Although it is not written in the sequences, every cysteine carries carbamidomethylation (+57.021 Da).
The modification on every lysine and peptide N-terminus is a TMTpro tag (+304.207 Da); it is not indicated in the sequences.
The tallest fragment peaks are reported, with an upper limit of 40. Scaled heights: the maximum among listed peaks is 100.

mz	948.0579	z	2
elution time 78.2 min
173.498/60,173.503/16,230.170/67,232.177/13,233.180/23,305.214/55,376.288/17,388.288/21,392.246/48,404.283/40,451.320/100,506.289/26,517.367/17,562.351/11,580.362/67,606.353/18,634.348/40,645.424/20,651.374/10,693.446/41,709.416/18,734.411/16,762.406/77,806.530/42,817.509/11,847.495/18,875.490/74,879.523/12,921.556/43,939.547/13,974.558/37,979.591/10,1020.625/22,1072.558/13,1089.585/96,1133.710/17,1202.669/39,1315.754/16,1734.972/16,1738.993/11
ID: SNQQLVDIIEK, probability 0.99
Modified residues: only the fixed ones
Precursor error: -0.4 ppm
Cleavages seen: 10 of 10
Measured neutral mass: 1894.101 Da
Order not fixed by the main ion series: none
Ion assignments: cleaved tag at 305.21 | b1 at 392.25 | y1 at 451.32 | b2 at 506.29 | y2-H2O at 562.35 | y2 at 580.36 | a3 at 606.35 | b3 at 634.35 | y3 at 693.45 | a4 at 734.41 | b4 at 762.41 | y4 at 806.53 | a5 at 847.50 | b5 at 875.49 | y5 at 921.56 | precursor-NH3(2+) at 939.55 | b6 at 974.56 | y6 at 1020.63 | b7-NH3 at 1072.56 | b7 at 1089.59 | y7 at 1133.71 | b8 at 1202.67 | b9 at 1315.75
Probable second peptide in the scan: VLQATVVAVGSGGK [z=2] - b2 at 517.37 | b3 at 645.42 | y5 at 709.42 | b5 at 817.51 | y7 at 879.52

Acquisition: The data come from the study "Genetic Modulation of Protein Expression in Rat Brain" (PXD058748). Taxonomy: Rattus norvegicus. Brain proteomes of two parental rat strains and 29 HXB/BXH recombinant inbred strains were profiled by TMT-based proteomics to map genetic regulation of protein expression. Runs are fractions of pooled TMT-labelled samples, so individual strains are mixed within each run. Experimental condition: material: whole brain. The proteins had been digested by trypsin. Recorded with HCD fragmentation (instrument: Orbitrap Fusion).